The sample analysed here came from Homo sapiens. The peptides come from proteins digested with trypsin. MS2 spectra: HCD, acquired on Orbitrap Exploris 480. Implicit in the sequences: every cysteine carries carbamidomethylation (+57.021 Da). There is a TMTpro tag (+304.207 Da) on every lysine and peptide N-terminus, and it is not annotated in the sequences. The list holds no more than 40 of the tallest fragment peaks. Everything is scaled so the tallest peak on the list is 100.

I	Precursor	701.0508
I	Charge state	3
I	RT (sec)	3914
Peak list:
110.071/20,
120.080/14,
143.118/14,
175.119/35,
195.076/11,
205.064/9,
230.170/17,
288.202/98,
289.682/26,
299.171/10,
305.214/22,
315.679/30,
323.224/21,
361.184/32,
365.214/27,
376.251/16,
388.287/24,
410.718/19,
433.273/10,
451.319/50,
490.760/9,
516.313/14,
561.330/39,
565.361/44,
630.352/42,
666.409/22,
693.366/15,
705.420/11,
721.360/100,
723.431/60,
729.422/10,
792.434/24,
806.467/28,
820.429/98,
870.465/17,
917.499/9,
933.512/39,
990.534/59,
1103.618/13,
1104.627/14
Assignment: AGQCVIGLQM(ox)GTNK (prob. 0.99)
Chemical formula: C76[13C]14H155N21[15N]4O27S2
Theoretical neutral mass: 2100.1317 Da
Precursor mass error: -0.5 ppm
Matched intensity: 61%
Source protein: Calponin-2 (CNN2, Q99439)
Location: 161-174
Protein's organism: Homo sapiens
Precursor neutral mass: 2100.131 Da
Ions assigned: 451.319 (y1), 565.361 (y2), 666.409 (y3), 723.431 (y4), 870.465 (y5), 376.251 (b1), 433.273 (b2), 561.330 (b3), 721.360 (b4), 820.429 (b5), 933.512 (b6), 990.534 (b7), 1103.618 (b8), 705.420 (y4-H2O), 806.467 (y5-CH4SO), 490.760 (y6-H2O++), 1104.627 (y8-CH4SO), 693.366 (a4), 792.434 (a5), 205.064 (internal M(ox)G), 299.171 (internal GLQ), 305.214 (intact tag)